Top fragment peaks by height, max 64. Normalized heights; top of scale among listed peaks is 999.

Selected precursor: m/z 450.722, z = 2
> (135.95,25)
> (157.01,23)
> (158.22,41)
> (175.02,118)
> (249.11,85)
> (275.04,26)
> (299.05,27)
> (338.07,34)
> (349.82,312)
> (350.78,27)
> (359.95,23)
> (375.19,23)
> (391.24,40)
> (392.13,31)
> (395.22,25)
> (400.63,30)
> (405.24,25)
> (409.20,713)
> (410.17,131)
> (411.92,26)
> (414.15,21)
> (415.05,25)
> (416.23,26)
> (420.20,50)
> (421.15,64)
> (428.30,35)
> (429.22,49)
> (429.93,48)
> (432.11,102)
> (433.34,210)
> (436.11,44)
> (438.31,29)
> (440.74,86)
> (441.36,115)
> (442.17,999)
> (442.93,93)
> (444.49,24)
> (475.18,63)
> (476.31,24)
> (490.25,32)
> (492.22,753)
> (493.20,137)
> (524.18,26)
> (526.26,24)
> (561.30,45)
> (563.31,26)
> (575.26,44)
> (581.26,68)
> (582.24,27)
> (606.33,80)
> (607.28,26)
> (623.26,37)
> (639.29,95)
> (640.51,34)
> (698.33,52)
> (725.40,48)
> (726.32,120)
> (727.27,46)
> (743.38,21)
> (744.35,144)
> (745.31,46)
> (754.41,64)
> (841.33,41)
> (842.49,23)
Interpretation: RYGDFSR (prob. 99%)
Molecular formula: C39H57N13O12; Monoisotopic mass: 899.4250 Da; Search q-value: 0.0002; Source protein: Heat-shock protein Hsp20 (BAE27_12030, A0A1E7YSW6); Residues: 102-108; Observed mass: 899.429 Da; Stretches of unproven order: none
Peaks accounted for: 175.02: y1, 391.24: y3-H2O, 409.20: y3, 410.17: y3 M+1, 442.17: p-H2O 2+, 475.18: b4-NH3, 476.31: b4-NH3 M+1, 492.22: b4, 493.20: b4 M+1, 524.18: y4, 563.31: y5-H2O, 581.26: y5, 582.24: y5 M+1, 639.29: b5, 698.33: a6, 726.32: b6, 744.35: y6, 745.31: y6 M+1

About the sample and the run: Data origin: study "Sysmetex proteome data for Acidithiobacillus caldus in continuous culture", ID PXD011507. Sampled organism(s): Acidithiobacillus caldus. The sample: strain: DSM 8584; genome: GCF_000175575.2; setting: axenic continuous culture, 38 °C; medium: Mackintosh basal salt medium with 5 mM potassium tetrathionate, pH 2.0. The digesting enzyme was trypsin. Note that the data were acquired on LTQ Orbitrap Elite with CID fragmentation. Expect fragment mass errors of up to 0.5 m/z.